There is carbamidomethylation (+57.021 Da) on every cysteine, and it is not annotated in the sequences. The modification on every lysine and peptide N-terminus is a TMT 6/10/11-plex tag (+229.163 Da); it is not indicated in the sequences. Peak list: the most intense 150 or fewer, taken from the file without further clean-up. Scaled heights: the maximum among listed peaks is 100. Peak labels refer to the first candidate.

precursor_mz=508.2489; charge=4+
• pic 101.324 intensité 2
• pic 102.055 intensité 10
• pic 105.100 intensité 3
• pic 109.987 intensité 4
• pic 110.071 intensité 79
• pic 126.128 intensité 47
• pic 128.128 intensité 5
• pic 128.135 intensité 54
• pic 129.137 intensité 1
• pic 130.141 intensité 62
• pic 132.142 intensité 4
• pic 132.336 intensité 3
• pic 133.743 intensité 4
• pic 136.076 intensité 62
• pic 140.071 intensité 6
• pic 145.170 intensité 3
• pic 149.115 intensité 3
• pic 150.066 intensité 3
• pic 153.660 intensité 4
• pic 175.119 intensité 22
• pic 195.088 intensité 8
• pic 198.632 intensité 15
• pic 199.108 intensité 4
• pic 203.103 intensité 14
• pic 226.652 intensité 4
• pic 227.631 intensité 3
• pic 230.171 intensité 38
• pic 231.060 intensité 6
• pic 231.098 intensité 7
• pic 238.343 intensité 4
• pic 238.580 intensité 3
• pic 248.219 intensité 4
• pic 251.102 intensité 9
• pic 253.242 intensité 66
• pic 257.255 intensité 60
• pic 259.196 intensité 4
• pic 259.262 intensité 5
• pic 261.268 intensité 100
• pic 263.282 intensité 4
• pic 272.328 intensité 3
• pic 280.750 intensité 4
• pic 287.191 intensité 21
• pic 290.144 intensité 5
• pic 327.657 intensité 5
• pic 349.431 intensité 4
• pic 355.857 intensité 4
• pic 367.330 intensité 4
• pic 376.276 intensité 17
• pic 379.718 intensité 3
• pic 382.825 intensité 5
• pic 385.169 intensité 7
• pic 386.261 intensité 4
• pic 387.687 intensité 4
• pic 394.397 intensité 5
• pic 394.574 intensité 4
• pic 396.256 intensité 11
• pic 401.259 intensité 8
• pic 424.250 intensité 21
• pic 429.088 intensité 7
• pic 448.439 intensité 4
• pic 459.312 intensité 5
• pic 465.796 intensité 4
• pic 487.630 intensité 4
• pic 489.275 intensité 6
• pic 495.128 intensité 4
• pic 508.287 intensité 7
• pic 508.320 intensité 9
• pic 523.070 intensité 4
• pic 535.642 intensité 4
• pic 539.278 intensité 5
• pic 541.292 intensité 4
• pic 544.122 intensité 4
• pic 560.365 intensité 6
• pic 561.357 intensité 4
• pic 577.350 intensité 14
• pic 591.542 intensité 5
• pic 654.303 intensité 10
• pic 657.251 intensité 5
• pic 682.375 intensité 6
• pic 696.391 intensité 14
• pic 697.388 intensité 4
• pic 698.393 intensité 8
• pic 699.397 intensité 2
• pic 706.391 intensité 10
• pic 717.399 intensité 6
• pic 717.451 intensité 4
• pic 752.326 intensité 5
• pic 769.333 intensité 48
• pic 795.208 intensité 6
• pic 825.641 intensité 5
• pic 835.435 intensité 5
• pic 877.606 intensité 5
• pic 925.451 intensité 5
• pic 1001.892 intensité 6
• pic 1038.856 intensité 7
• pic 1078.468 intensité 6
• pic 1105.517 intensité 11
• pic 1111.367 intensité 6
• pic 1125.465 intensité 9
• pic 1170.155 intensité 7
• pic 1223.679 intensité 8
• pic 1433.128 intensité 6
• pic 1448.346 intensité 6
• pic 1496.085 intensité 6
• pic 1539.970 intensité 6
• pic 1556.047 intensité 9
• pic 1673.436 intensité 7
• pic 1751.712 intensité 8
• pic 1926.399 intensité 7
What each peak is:
102.06  imm. E
110.07  imm. H
126.13  tag reporter
128.13  tag reporter
128.14  tag reporter
129.14  tag reporter
130.14  tag reporter
136.08  imm. Y
175.12  y1
230.17  whole tag
259.20  a1
287.19  b1
327.66  b4^2+
385.17  b5^2+
396.26  a2
424.25  b2
539.28  b3
654.30  b4
717.45  y4
769.33  b5
Ranking: {"GHDDDYEDHGQKR": 0.99}
Modifications: only the fixed ones
Formula: C79[13C]8H130N24[15N]2O30
Calculated monoisotopic mass: 2028.9655 Da
Share of listed intensity explained: 42%
Protein's organism: Mytilus galloprovincialis

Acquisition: This one is from Mytilus galloprovincialis. Recorded for this sample: run type: fraction series; material: gills; mixed conditions: control, solvent control (acetone) and TDCPP 10 µg/L at 7 and 28 days; extract: high pH reversed-phase peptide fraction; fraction: fraction 1. Protein digestion was performed with trypsin. The peptides were measured on LTQ Orbitrap Elite.